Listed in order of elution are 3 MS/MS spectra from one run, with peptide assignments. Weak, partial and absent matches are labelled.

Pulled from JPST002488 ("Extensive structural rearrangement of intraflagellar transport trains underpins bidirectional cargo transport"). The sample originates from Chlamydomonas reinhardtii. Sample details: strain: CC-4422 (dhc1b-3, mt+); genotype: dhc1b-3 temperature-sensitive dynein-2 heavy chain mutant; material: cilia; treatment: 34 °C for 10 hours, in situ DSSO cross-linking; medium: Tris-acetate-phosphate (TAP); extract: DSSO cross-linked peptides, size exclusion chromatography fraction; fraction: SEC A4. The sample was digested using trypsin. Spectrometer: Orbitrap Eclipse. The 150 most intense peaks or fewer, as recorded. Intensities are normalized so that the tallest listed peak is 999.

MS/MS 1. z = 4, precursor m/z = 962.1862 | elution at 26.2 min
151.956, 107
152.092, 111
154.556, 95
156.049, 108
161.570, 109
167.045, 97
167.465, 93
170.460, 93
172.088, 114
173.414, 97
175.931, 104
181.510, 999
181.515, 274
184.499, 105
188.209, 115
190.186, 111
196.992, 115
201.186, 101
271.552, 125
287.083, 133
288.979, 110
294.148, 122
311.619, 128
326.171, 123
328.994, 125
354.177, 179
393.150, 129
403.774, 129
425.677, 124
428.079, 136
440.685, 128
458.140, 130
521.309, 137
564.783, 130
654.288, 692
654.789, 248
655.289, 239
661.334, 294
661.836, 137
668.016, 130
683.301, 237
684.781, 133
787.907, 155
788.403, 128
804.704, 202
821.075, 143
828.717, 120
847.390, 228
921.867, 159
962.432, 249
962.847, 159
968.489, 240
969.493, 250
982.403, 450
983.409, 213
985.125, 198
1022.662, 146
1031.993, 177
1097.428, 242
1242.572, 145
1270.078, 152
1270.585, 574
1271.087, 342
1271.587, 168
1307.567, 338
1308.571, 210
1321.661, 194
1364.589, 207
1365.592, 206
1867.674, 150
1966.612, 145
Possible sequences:
1. KQQAQQQQPQQPGVWADDFSDAGPLDSEDEDIM[Oxidation]K (60%)
Marked peaks: y2 (294.15) | internal-PLD (326.17) | internal-QQP (354.18) | y11++ (654.29) | y11++ iso1 (654.79) | y11++ iso2 (655.29) | b11++ (661.33) | b11++ iso1 (661.84) | b14++ (787.91) | b14++ iso1 (788.40) | b8 (968.49) | b8 iso1 (969.49) | y8 (982.40) | y8 iso1 (983.41) | y9 (1097.43) | b23++ (1270.08) | y11 (1307.57) | y11 iso1 (1308.57) | b11 (1321.66) | y12 (1364.59) | y12 iso1 (1365.59)

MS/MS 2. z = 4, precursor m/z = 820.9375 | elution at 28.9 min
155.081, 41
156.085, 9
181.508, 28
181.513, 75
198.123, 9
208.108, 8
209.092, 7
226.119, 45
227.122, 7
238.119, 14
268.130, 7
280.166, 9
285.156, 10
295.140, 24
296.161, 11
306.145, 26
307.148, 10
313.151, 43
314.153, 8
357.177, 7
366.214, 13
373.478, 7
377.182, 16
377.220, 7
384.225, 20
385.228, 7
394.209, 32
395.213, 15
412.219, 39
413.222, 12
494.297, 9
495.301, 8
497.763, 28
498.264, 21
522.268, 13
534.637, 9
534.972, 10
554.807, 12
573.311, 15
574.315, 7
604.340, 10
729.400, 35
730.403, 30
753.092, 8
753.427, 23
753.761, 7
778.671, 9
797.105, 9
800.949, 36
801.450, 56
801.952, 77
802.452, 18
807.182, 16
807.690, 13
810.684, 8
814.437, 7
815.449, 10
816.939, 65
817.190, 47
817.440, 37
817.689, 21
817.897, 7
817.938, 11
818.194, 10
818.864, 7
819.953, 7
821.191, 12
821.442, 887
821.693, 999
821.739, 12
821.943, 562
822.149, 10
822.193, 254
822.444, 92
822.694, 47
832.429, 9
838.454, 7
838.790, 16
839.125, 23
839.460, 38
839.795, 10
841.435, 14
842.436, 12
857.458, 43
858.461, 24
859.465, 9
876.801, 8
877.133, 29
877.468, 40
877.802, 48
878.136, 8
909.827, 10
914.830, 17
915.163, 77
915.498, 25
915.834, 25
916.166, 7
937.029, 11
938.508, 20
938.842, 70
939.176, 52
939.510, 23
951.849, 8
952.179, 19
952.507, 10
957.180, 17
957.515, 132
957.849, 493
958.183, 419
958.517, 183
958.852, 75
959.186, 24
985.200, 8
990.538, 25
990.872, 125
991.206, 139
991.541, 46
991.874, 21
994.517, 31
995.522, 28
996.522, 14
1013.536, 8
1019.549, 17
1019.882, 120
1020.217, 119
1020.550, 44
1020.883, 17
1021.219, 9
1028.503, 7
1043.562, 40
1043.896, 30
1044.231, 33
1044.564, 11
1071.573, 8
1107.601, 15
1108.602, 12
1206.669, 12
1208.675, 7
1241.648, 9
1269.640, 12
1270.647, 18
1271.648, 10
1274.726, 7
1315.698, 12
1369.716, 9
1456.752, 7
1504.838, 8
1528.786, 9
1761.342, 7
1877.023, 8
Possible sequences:
1. GPASVGALDAGELRDASLPPTVVLHQGVAQAGAR (90%)
Chemical formula: C141H234N44O46
Explained intensity: 13%
Protein: Uncharacterized protein (CHLRE_04g225200v5, A0A2K3DUK2)
Marked peaks: b2 (155.08) | b2 iso1 (156.09) | a3 (198.12) | b3-H2O (208.11) | b3 (226.12) | b3 iso1 (227.12) | a4 (285.16) | b4-H2O (295.14) | b4 (313.15) | b4 iso1 (314.15) | a5 (384.23) | a5 iso1 (385.23) | b5-H2O (394.21) | b5-H2O iso1 (395.21) | b5 (412.22) | b5 iso1 (413.22) | y10++ (497.76) | y10++ iso1 (498.26) | b7-H2O (522.27) | y6 (573.31) | y6 iso1 (574.32) | y8 (729.40) | y8 iso1 (730.40) | y16++ (800.95) | y16++ iso1 (801.45) | y16++ iso2 (801.95) | y16++ iso3 (802.45) | y25+++ (838.45) | y25+++ iso1 (838.79) | y25+++ iso2 (839.13) | y25+++ iso3 (839.46) | y9 (857.46) | y9 iso1 (858.46) | y9 iso2 (859.47) | y26+++ (876.80) | y29+++ (957.18) | y10 (994.52) | y10 iso1 (995.52) | y10 iso2 (996.52) | y11 (1107.60) | y11 iso1 (1108.60) | y12 (1206.67)

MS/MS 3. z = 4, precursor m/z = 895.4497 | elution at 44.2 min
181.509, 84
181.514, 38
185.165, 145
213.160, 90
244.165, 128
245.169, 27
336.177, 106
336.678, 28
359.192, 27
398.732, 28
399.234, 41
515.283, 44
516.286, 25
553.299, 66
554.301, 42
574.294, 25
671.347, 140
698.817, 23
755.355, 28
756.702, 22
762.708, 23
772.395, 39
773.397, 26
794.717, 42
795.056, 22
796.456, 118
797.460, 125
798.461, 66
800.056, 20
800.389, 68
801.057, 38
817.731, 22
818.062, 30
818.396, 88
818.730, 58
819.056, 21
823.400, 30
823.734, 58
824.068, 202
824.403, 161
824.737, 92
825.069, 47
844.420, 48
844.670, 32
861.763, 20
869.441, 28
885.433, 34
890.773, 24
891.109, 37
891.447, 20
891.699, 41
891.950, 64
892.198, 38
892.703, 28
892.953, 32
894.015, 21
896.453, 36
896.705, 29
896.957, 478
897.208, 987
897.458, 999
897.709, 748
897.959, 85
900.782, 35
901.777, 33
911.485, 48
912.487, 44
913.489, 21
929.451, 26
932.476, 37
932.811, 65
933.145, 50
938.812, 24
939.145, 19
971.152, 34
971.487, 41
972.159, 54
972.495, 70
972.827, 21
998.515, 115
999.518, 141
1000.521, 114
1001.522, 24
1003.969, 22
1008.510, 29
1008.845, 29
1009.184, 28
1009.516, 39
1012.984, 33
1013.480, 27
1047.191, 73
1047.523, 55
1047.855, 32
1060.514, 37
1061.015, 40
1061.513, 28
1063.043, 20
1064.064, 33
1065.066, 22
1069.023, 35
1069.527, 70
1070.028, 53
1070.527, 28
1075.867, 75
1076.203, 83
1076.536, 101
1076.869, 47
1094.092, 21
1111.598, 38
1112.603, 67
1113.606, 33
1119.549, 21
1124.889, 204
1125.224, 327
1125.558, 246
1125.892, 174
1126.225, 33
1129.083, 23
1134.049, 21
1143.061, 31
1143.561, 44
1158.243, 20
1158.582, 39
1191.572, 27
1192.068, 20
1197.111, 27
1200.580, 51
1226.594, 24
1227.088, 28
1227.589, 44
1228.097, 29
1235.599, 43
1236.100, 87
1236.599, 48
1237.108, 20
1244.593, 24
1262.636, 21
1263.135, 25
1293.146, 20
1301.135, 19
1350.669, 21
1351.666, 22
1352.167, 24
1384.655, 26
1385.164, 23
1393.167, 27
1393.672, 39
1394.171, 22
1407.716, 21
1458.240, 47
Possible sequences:
1. QAFSKFDENGDGVITRQELFNALSDPALGVDPK (60%)
Marked peaks: y2 (244.17) | y2 iso1 (245.17) | y3 (359.19) | y8++ (398.73) | y5 (515.28) | y5 iso1 (516.29) | y8 (796.46) | b22+++ (823.40) | b22+++ iso1 (823.73) | y9 (911.49) | y9 iso1 (912.49) | y9 iso2 (913.49) | y10 (998.52) | y10 iso1 (999.52) | y10 iso2 (1000.52) | y10 iso3 (1001.52) | y11 (1111.60)